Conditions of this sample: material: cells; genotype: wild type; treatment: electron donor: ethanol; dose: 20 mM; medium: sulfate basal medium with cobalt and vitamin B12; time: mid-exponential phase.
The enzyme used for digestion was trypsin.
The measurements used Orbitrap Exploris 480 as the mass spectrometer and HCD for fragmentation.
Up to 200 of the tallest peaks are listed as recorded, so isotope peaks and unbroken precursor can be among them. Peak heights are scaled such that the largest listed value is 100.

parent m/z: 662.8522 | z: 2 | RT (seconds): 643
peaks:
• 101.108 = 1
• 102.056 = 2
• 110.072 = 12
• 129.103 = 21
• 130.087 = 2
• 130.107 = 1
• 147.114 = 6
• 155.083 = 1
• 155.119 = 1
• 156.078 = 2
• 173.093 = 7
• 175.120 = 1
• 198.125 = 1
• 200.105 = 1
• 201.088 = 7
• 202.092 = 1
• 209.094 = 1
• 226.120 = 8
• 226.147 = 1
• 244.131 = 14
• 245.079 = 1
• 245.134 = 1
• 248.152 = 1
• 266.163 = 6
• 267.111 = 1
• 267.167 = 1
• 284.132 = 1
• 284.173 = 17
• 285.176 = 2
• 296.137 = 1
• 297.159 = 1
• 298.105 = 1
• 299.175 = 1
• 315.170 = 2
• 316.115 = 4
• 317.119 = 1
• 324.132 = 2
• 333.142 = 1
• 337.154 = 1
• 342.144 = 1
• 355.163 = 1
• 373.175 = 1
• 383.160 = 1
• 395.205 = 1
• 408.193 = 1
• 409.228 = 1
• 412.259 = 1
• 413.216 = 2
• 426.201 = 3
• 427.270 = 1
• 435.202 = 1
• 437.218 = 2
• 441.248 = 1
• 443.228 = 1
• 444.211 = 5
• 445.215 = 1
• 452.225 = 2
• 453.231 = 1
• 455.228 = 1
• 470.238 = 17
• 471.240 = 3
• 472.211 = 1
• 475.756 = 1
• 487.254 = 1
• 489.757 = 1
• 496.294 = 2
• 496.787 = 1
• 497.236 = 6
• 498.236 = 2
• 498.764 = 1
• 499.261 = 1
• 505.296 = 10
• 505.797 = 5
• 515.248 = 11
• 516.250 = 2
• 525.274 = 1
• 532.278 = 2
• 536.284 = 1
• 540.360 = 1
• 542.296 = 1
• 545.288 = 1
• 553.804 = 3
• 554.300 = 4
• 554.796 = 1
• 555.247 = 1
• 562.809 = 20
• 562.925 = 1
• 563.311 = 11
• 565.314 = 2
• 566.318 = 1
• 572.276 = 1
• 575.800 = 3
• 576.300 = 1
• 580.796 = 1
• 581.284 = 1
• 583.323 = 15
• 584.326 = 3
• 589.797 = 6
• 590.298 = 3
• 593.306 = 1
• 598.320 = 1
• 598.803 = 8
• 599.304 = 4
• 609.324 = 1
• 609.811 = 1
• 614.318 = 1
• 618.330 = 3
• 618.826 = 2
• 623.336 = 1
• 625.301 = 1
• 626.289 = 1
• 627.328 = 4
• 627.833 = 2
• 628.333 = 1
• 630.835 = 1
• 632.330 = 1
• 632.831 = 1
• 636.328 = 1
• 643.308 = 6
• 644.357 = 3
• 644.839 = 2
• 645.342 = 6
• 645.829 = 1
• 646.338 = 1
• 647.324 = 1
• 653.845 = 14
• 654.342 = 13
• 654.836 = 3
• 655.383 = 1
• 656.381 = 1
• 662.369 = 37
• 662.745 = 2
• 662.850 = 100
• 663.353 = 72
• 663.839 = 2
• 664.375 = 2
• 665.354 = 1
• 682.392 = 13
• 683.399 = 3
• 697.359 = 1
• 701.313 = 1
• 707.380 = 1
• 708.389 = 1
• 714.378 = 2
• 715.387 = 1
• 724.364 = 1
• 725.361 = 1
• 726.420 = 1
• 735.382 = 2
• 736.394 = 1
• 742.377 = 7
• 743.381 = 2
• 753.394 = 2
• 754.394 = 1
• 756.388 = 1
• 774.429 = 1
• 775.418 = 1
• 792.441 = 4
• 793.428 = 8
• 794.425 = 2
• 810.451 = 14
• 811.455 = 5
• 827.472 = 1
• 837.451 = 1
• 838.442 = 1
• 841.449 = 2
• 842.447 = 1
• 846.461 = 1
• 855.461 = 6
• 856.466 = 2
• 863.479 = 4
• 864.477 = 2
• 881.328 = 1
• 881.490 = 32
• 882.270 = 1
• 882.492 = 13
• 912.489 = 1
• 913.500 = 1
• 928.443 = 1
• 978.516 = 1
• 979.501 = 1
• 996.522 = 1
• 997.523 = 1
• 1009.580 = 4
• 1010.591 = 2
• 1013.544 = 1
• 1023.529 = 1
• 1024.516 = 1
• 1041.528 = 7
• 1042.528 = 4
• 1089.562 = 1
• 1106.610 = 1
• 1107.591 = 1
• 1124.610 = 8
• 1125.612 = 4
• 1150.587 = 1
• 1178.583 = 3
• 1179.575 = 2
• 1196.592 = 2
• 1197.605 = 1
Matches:
  AEDKAQVIGEHK - very high, 99%
Modified residues: none
Formula: C56H93N17O20
Theoretical neutral mass: 1323.6783 Da
Mass error: +8.7 ppm
Intensity explained: 81%
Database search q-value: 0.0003
From protein: Small ribosomal subunit protein uS15 (rpsO, A0A4P6HI97)
Observed mass: 1323.690 Da
Peptide ends: one end was not made by the enzyme
Labelled peaks:
101.108 → immonium K
102.056 → immonium E
110.072 → immonium H
129.103 → y1-H2O
130.087 → y1-NH3
130.107 → y1-H2O iso1
147.114 → y1
173.093 → a2
200.105 → int. AQ
201.088 → b2
202.092 → b2 iso1
244.131 → int. DK
245.079 → int. ED
245.134 → int. DK iso1
266.163 → y2-H2O
267.111 → int. EH
267.167 → y2-H2O iso1
284.173 → y2
285.176 → y2 iso1
298.105 → b3-H2O
299.175 → int. AQV
315.170 → int. DKA
316.115 → b3
317.119 → b3 iso1
324.132 → int. GEH
355.163 → int. EDK-H2O
373.175 → int. EDK
395.205 → y3-H2O
412.259 → int. AQVI
413.216 → y3
426.201 → b4-H2O
427.270 → int. KAQV
437.218 → int. IGEH
441.248 → y8(2+)
443.228 → int. DKAQ
444.211 → b4
445.215 → b4 iso1
452.225 → y4-H2O
453.231 → y4-H2O iso1
470.238 → y4
471.240 → y4 iso1
487.254 → a5
496.294 → y9-H2O(2+)
496.787 → y9-NH3(2+)
497.236 → b5-H2O
498.236 → b5-H2O iso1
505.296 → y9(2+)
505.797 → y9(2+) iso1
515.248 → b5
516.250 → b5 iso1
553.804 → y10-H2O(2+)
554.300 → y10-NH3(2+)
562.809 → y10(2+)
563.311 → y10(2+) iso1
565.314 → y5-H2O
566.318 → y5-H2O iso1
580.796 → b11-H2O(2+)
581.284 → b11-NH3(2+)
583.323 → y5
584.326 → y5 iso1
589.797 → b11(2+)
590.298 → b11(2+) iso1
618.330 → y11-H2O(2+)
618.826 → y11-H2O(2+) iso1
625.301 → b6-H2O
627.328 → y11(2+)
627.833 → y11(2+) iso1
628.333 → y11(2+) iso2
643.308 → b6
653.845 → p-H2O(2+)
654.342 → p-H2O(2+) iso1
662.850 → p(2+)
663.353 → p(2+) iso1
682.392 → y6
683.399 → y6 iso1
714.378 → a7
715.387 → a7 iso1
724.364 → b7-H2O
742.377 → b7
743.381 → b7 iso1
792.441 → y7-H2O
793.428 → y7-NH3
794.425 → y7-NH3 iso1
810.451 → y7
811.455 → y7 iso1
837.451 → b8-H2O
838.442 → b8-NH3
855.461 → b8
856.466 → b8 iso1
863.479 → y8-H2O
864.477 → y8-H2O iso1
881.490 → y8
882.492 → y8 iso1
912.489 → b9
913.500 → b9 iso1
1009.580 → y9
1010.591 → y9 iso1
1041.528 → b10
1042.528 → b10 iso1
1106.610 → y10-H2O
1107.591 → y10-NH3
1124.610 → y10
1125.612 → y10 iso1
1150.587 → a11
1178.583 → b11